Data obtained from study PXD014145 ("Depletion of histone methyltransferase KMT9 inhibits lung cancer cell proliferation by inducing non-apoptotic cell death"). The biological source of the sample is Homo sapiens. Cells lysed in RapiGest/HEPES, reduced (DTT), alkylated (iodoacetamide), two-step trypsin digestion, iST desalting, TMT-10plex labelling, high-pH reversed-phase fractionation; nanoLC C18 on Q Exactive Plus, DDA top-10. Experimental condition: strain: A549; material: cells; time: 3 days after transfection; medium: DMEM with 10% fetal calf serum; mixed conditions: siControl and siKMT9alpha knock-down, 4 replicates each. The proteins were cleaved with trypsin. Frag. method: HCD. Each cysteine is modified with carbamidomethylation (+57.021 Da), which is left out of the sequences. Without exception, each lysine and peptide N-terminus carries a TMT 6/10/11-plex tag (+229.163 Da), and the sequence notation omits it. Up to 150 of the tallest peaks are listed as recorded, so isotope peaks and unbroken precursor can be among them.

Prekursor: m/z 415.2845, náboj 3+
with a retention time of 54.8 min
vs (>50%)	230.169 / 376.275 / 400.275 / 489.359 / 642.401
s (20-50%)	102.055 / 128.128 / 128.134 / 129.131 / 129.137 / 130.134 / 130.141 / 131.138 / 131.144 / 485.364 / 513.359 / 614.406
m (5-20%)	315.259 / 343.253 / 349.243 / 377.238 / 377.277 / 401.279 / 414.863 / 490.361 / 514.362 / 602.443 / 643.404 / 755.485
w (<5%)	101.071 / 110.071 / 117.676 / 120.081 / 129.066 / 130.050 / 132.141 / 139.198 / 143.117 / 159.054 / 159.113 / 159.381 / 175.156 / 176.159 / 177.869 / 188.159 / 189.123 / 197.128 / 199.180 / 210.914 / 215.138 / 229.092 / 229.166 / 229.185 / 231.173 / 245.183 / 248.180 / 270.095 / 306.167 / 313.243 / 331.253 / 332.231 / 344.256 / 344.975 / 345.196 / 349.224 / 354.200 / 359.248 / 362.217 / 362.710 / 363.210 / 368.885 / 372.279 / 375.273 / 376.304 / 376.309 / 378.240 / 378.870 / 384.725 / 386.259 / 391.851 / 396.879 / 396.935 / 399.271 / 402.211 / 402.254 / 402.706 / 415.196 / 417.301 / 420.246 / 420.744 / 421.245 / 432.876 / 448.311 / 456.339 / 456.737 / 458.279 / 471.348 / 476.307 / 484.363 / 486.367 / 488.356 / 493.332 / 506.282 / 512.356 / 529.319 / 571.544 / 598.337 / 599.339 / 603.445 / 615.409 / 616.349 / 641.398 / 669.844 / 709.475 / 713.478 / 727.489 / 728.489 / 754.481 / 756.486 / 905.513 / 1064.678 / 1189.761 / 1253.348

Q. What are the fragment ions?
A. 102.06 [imm E] | 128.13 [tag reporter] | 128.13 [tag reporter] | 129.13 [tag reporter] | 129.14 [tag reporter] | 130.13 [tag reporter] | 130.14 [tag reporter] | 131.14 [tag reporter] | 131.14 [tag reporter] | 132.14 [tag reporter M+1] | 230.17 [whole tag] | 231.17 [whole tag M+1] | 245.18 [y2++] | 315.26 [a1+] | 343.25 [b1+] | 344.26 [b1+ M+1] | 359.25 [y1-NH3+] | 372.28 [a2+] | 376.28 [y1+] | 400.28 [b2+] | 401.28 [b2+ M+1] | 471.35 [y2-H2O+] | 485.36 [a3+] | 486.37 [a3+ M+1] | 489.36 [y2+] | 490.36 [y2+ M+1] | 513.36 [b3+] | 514.36 [b3+ M+1] | 602.44 [y3+] | 603.45 [y3+ M+1] | 614.41 [a4+] | 615.41 [a4+ M+1] | 642.40 [b4+] | 643.40 [b4+ M+1] | 713.48 [y4-H2O+] | 727.49 [a5+] | 728.49 [a5+ M+1] | 755.49 [b5+] | 756.49 [b5+ M+1]

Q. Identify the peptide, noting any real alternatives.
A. IGIEIIK 95%

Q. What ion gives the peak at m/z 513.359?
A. The annotation at m/z 513.359 is b3+, which stands for the first 3 residues (IGI), charge 1+.

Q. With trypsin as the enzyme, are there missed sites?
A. None were missed.

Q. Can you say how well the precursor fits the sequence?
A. m/z calculated: 415.2845. Resulting error: 0.0 ppm.